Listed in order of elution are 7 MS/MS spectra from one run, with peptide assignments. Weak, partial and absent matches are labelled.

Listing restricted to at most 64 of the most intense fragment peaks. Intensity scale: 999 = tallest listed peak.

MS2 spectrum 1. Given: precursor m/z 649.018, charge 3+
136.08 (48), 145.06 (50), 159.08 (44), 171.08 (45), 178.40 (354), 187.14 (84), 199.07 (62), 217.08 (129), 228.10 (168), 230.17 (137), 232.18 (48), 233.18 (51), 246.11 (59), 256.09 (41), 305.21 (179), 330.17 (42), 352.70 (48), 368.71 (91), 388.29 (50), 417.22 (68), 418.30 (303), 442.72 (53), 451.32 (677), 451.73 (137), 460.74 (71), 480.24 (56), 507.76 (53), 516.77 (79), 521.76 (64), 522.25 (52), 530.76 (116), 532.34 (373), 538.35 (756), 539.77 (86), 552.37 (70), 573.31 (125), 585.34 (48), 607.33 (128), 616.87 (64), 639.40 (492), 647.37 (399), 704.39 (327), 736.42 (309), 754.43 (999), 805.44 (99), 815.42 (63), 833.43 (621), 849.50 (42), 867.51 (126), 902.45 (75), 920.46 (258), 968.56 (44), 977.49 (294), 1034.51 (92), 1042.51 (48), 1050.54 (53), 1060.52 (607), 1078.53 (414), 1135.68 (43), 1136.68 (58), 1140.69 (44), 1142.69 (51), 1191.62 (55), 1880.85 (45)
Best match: (+304.21)-LNN(+0.98)GESGTIDTSK(+304.21)
Conf.: secure, 99%
Competing matches: none in contention
Formula: C69[13C]14H139N17[15N]4O31
Labelled peaks:
* 754.43 = y4
* 538.35 = y2
* 451.32 = y1
* 833.43 = b5
* 1060.52 = b8-18
* 639.40 = y3
* 1078.53 = b8
* 647.37 = b3
* 532.34 = b2
* 704.39 = b4
* 736.42 = y4-18
* 418.30 = b1
* 977.49 = b7
* 920.46 = b6
* 305.21 = intact tag
* 228.10 = internal SGT-18
* 217.08 = internal ES
* 867.51 = y5
* 805.44 = a5
* 368.71 = y4-18^2
* 902.45 = b6-18
* 815.42 = b5-18
* 199.07 = internal ES-18
* 246.11 = internal SGT
* 1191.62 = b9
* 1050.54 = a8
* 145.06 = internal SG
* 159.08 = internal GT
* 968.56 = y6
* 849.50 = y5-18
* 330.17 = internal TID

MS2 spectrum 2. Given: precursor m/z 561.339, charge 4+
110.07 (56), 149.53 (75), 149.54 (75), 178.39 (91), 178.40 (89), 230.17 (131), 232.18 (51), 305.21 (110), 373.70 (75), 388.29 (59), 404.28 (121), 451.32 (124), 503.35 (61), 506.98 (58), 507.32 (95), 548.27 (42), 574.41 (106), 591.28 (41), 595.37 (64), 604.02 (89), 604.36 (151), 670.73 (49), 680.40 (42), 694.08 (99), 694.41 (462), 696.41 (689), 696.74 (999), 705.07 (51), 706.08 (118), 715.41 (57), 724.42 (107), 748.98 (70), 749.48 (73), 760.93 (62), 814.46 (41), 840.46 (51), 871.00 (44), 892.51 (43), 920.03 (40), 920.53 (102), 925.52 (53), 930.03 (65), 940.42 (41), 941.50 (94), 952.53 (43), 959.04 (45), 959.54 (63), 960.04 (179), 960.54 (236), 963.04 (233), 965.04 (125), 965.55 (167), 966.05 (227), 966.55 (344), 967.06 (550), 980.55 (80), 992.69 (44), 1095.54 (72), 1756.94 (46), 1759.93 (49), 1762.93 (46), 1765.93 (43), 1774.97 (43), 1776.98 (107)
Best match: (+304.21)-VVIVK(+304.21)PHDEGSK(+304.21) plus a sodium ion in place of a proton (+21.982 Da), site not determined
Conf.: uncertain, 40%
Competing matches: none in contention
Labelled peaks:
* 451.32 = y1
* 404.28 = b1
* 305.21 = intact tag
* 574.41 = b5^2
* 373.70 = y4^2
* 749.48 = b8^2 iso1
* 1095.54 = y7
* 748.98 = b8^2
* 595.37 = y3
* 503.35 = b2
* 110.07 = imm(H)
* 548.27 = y7^2
* 920.03 = y11^2

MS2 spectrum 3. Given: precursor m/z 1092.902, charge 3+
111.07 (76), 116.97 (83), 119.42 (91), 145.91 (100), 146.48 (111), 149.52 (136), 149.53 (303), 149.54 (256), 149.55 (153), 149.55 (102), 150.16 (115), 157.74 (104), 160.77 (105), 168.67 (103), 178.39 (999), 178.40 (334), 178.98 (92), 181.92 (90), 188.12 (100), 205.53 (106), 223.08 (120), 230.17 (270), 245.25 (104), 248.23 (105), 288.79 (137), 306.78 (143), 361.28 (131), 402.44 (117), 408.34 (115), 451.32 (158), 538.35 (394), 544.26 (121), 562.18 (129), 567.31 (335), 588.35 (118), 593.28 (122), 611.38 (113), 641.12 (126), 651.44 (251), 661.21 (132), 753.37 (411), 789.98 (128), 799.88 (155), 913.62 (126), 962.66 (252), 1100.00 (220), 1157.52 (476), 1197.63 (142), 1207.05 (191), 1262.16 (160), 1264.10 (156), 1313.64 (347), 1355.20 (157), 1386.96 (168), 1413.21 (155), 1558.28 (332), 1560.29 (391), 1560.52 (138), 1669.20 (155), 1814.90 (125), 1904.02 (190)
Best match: (+304.21)-FDADESQASASAVTDRQDDVLVISK(+304.21) selected as M+1
Conf.: probable, 90%
Competing matches: none in contention
Formula: C127[13C]14H229N33[15N]4O51
Labelled peaks:
* 1157.52 = b19^2
* 753.37 = b4
* 538.35 = y2
* 567.31 = b2
* 962.66 = y6
* 651.44 = y3
* 1100.00 = b18^2
* 1207.05 = b20^2
* 1262.16 = y21^2
* 451.32 = y1
* 1355.20 = y23^2
* 1413.21 = b24^2
* 1197.63 = y20^2
* 588.35 = y8-17^2

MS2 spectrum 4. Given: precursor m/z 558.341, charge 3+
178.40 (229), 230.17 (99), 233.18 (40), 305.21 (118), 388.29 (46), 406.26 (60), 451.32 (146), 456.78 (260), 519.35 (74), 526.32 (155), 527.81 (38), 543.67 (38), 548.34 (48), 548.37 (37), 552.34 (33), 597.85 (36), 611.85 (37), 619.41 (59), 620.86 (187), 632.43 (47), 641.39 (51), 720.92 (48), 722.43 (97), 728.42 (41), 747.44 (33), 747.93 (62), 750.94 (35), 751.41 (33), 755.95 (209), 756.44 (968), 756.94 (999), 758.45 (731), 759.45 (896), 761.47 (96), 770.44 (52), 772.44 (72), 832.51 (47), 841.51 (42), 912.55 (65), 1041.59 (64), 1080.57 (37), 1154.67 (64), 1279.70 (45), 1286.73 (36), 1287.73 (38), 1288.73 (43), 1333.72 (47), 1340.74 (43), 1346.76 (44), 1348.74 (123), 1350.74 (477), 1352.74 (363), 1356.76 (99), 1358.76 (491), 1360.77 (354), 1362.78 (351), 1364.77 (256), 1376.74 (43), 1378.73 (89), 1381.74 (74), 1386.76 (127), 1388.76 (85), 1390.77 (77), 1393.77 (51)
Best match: unknown

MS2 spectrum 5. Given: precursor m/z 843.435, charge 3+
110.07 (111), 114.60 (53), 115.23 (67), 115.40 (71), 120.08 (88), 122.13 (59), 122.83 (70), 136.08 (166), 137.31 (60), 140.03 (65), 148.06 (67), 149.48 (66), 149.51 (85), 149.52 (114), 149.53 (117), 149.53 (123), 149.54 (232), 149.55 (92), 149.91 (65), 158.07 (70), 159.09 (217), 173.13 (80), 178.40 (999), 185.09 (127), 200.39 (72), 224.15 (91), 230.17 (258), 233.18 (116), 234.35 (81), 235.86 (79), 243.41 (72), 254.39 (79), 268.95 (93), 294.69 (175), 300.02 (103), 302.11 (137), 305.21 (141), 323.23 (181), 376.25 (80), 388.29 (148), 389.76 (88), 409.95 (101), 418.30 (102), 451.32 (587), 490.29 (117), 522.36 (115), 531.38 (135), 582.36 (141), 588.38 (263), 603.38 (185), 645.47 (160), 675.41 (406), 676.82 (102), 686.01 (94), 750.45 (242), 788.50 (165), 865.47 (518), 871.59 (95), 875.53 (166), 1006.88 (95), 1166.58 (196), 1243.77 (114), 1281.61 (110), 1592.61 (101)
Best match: (+304.21)-ANLFDWDDAETASLSHK(+304.21)
Conf.: secure, 99%
Competing matches: none in contention
Formula: C100[13C]14H172N24[15N]4O36
Labelled peaks:
* 451.32 = y1
* 865.47 = b5
* 675.41 = y3
* 588.38 = y2
* 750.45 = b4
* 159.09 = imm(W)
* 1166.58 = b7
* 603.38 = b3
* 294.69 = y2^2
* 875.53 = y5
* 788.50 = y4
* 305.21 = intact tag
* 490.29 = b2
* 110.07 = imm(H)
* 1281.61 = b8
* 120.08 = imm(F)
* 376.25 = b1

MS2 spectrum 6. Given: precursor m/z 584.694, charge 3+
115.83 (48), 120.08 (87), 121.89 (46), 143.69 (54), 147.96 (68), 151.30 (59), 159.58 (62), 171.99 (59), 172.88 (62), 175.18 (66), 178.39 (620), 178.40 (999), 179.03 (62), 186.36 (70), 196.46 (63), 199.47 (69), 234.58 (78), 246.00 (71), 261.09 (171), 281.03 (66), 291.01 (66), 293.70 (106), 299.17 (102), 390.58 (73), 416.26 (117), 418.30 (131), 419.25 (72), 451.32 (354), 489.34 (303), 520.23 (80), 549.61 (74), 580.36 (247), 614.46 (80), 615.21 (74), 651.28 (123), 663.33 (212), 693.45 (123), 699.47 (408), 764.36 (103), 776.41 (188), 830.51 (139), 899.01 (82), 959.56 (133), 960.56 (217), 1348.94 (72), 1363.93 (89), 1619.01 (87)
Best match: (+304.21)-LAPIMEVLEK(+304.21) selected as M+1
Conf.: secure, 99%
Competing matches: none in contention
Formula: C68[13C]14H141N13[15N]4O21S
Labelled peaks:
* 699.47 = b4
* 451.32 = y1
* 489.34 = b2
* 580.36 = y2
* 960.56 = b6 iso1
* 830.51 = b5
* 959.56 = b6
* 418.30 = b1
* 693.45 = y3

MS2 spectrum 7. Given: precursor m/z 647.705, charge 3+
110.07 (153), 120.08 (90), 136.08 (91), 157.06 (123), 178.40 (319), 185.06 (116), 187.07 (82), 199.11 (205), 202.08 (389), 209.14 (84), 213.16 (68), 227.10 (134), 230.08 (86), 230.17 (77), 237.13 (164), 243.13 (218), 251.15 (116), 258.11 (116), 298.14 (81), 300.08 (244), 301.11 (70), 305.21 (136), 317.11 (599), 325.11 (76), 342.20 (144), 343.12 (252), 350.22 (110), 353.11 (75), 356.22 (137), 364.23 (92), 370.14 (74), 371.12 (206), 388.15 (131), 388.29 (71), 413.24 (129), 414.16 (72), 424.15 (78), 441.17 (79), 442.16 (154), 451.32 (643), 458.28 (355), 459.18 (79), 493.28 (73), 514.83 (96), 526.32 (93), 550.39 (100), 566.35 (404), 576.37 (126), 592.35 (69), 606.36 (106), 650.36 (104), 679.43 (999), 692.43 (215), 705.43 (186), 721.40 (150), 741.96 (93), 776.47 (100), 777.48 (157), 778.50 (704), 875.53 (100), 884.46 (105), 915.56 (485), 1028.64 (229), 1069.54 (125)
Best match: SNDAAVLEILHVLDK(+304.21)
Conf.: secure, 99%
Competing matches: none in contention
Formula: C80[13C]7H146N20[15N]2O27
Labelled peaks:
* 679.43 = y3
* 778.50 = y4
* 451.32 = y1
* 317.11 = b3
* 915.56 = y5
* 566.35 = y2
* 202.08 = b2
* 458.28 = y5^2
* 300.08 = b3-17
* 1028.64 = y6
* 243.13 = internal LE
* 692.43 = y9^2
* 371.12 = b4-17
* 237.13 = internal HV
* 777.48 = y11^2
* 442.16 = b5-17
* 110.07 = imm(H)
* 342.20 = internal VLE
* 356.22 = internal LEI
* 305.21 = intact tag
* 388.15 = b4
* 413.24 = internal AVLE
* 258.11 = internal DAA
* 185.06 = b2-17
* 251.15 = internal LH
* 350.22 = internal LHV
* 514.83 = y6^2
* 741.96 = y10^2
* 364.23 = internal ILH
* 230.08 = internal ND
* 209.14 = internal HV-28
* 187.07 = internal DA
* 441.17 = b5-18
* 459.18 = b5
* 370.14 = b4-18
* 493.28 = internal EILH
* 301.11 = internal NDA
* 213.16 = internal VL

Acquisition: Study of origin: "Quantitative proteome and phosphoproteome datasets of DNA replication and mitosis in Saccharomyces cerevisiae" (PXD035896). The sample derives from Saccharomyces cerevisiae. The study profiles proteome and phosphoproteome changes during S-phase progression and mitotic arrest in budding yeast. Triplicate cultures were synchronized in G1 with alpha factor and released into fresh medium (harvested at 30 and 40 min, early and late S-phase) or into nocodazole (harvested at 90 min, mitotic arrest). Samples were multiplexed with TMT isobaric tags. Conditions of this sample: strain: W303; material: cells; genotype: wild type; medium: YEPD (yeast extract, peptone, glucose); method: TMT isobaric labelling. Protein cleavage by trypsin. Fragmentation: HCD.